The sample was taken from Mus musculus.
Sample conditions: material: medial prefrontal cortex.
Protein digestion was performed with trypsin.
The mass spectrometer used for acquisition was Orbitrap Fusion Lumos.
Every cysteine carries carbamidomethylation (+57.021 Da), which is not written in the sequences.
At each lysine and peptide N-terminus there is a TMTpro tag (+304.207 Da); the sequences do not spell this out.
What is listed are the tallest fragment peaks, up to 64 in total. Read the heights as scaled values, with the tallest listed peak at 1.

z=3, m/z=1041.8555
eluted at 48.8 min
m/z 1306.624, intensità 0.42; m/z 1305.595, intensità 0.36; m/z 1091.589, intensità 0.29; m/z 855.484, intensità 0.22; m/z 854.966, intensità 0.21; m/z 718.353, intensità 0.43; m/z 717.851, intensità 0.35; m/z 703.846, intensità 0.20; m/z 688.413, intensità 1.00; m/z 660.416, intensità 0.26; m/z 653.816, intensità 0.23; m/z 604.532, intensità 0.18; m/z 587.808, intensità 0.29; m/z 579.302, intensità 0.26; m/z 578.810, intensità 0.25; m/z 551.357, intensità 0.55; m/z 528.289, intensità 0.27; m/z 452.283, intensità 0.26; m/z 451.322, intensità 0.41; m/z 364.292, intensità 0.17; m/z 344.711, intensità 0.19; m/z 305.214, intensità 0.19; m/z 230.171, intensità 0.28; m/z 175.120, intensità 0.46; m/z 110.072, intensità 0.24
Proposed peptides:
1. FVHPCTQMEVATIGGEECVLGLTDR [highly likely, 90%]
Chemical formula: C127[13C]7H216N34[15N]2O43S3; Calculated mass: 3122.5160 Da; Precursor error: +9.2 ppm; Matched intensity: 59%; Backbone bonds with an ion: 6 of 24; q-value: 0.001; Organism: Mus musculus; Order not fixed by the main ion series: P4-Q7, M8-E9, V10-D24
Ions assigned:
110.07 immonium H
175.12 y(1)
305.21 tag ion
344.71 b(3)++
452.28 b(1)
551.36 b(2)
578.81 b(7)-H2O++
579.30 b(7)-NH3++
587.81 b(7)++
660.42 a(3)
688.41 b(3)
717.85 b(9)++
718.35 b(9)++ isotope